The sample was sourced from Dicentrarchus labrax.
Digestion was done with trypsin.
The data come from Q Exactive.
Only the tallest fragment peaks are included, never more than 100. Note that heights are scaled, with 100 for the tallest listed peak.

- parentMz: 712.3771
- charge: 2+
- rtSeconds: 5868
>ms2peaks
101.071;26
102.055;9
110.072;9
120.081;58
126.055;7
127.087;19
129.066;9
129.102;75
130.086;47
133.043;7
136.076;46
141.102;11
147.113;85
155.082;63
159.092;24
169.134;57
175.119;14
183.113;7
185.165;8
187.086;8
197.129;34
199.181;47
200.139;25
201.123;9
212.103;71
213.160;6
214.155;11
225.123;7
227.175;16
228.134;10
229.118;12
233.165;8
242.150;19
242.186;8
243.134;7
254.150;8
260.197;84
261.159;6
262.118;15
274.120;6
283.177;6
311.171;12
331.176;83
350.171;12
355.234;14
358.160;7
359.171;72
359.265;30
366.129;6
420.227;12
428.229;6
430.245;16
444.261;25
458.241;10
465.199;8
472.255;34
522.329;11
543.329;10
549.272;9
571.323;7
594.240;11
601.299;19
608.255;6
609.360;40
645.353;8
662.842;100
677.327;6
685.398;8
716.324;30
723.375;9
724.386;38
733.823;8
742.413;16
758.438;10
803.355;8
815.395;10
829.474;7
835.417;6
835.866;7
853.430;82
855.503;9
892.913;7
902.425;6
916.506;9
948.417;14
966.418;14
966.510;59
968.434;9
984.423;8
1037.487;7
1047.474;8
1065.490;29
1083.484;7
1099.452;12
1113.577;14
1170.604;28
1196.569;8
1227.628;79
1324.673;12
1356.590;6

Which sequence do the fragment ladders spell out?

The precursor has m/z 712.3771 and charge 2+, which gives a neutral mass of 1422.740 Da.

y series, C-terminal residue first, counted from water plus a proton (19.018):
y1 147.113: +128.095 = K
y2 260.197: +113.084 = L/I
y3 359.265: +99.068 = V
y4 522.329: +163.064 = Y
y5 609.360: +87.031 = S
y6 724.386: +115.026 = D
y7 853.430: +129.044 = E
y8 966.510: +113.080 = L/I
y9 1113.577: +147.067 = F
y10 1170.604: +57.027 = G
y11 1227.628: +57.024 = G
y12 1324.673: +97.045 = P
The whole peptide (MH+) lies 99.07 above the last y ion, matching V

The b series goes from the N-terminus, and its starting value is a proton (1.007):
b2 197.129: +196.122 = possibly P + V
b3 254.150: +57.021 = G
b4 311.171: +57.021 = G
b5 458.241: +147.070 = F
b6 571.323: +113.082 = L/I
b8 815.395: +244.072 = possibly D + E, or M(+15.99) + P
b9 902.425: +87.030 = S
b10 1065.490: +163.065 = Y
MH+ less water exceeds the last b ion by 340.25, corresponding to a gap of unknown composition

The peptide assignment is VPGGFIEDSYVLK, for which the calculated mass is 1422.739 Da. The mass differences alone cannot distinguish L from I.

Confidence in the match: 99%
Fragment ions:
- 147.113: y1
- 260.197: y2
- 359.265: y3
- 522.329: y4
- 609.360: y5
- 724.386: y6
- 853.430: y7
- 966.510: y8
- 1113.577: y9
- 1170.604: y10
- 1227.628: y11
- 1324.673: y12
- 662.842: y12++
- 197.129: b2
- 254.150: b3
- 311.171: b4
- 458.241: b5
- 571.323: b6
- 815.395: b8
- 902.425: b9
- 1065.490: b10
- 129.102: y1-H2O
- 130.086: y1-NH3
- 242.186: y2-H2O
- 835.417: y7-H2O
- 1047.474: b10-H2O
- 169.134: a2
- 283.177: a4
- 430.245: a5
- 543.329: a6
- 1037.487: a10
- 127.087: internal PG-CO
- 155.082: internal PG
- 185.165: internal VL-CO
- 212.103: internal PGG
- 213.160: internal VL
- 225.123: internal IE-H2O
- 233.165: internal FI-CO
- 243.134: internal IE
- 261.159: internal FI
- 262.118: internal GGF
- 350.171: internal SYV
- 358.160: internal IED
- 359.171: internal PGGF
- 366.129: internal DSY
- 465.199: internal DSYV
- 472.255: internal PGGFI
- 601.299: internal PGGFIE
- 102.055: Imm-E
- 120.081: Imm-F
- 136.076: Imm-Y